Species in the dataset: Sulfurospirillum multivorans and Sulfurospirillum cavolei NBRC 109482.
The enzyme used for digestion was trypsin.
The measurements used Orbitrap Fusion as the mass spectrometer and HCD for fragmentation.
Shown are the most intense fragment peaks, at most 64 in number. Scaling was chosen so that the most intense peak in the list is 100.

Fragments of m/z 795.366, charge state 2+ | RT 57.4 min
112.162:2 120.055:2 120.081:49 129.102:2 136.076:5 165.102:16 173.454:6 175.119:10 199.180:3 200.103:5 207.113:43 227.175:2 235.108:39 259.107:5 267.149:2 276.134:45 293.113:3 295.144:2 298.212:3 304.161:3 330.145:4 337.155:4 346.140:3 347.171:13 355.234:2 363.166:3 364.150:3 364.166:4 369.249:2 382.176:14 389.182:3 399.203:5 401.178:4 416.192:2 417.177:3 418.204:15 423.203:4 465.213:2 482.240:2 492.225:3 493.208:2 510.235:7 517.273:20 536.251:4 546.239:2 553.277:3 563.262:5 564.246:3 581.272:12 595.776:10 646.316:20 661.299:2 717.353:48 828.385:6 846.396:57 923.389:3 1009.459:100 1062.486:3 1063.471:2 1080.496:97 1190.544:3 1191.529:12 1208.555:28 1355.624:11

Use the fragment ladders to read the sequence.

Taking the precursor at m/z 795.366 with its charge of 2+, we get a neutral mass of 1588.717 Da.

y fragments, read from the C-terminus, starting with one water and one proton (19.018):
y1 175.119: +156.101 = R
y2 304.161: +129.042 = E
y3 418.204: +114.043 = N
y4 517.273: +99.069 = V
y5 646.316: +129.043 = E
y6 717.353: +71.037 = A
y7 846.396: +129.043 = E
y8 1009.459: +163.063 = Y
y9 1080.496: +71.037 = A
y10 1208.555: +128.059 = Q
y11 1355.624: +147.069 = F
From: last y ion; to: whole peptide (MH+); difference: 234.10 = a gap that could be A + Y, or F + S, or H + P

b ladder from the N-terminus, baseline proton = 1.007:
b2 235.108: +234.101 = a gap that could be A + Y, or F + S, or H + P
b3 382.176: +147.068 = F
b4 510.235: +128.059 = Q
b5 581.272: +71.037 = A

Together the steps give [234.101]FQAYEAEVNER, with each open stretch written as its mass.

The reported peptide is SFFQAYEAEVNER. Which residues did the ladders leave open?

234.101 = SF (calculated 234.100)
The peptide's calculated mass is 1588.716 Da.

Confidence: confident
Annotation: imm(F) 120.081, imm(Y) 136.076, y1 175.119, QA internal 200.103, a2 207.113, b2 235.108, FF-CO internal 267.149, FQ internal 276.134, YE internal 293.113, FF internal 295.144, y2 304.161, AYE-H2O internal 346.140, FQA internal 347.171, QAY internal 363.166, AYE internal 364.150, b3-H2O 364.166, b3 382.176, y3-NH3 401.178, y3 418.204, FFQ internal 423.203, a4 482.240, b4-H2O 492.225, b4-NH3 493.208, b4 510.235, y4 517.273, a5 553.277, b5-H2O 563.262, b5-NH3 564.246, b5 581.272, y10-H2O^2 595.776, y5 646.316, y6 717.353, y7-H2O 828.385, y7 846.396, y8 1009.459, y9-H2O 1062.486, y9-NH3 1063.471, y9 1080.496, y10-H2O 1190.544, y10-NH3 1191.529, y10 1208.555, y11 1355.624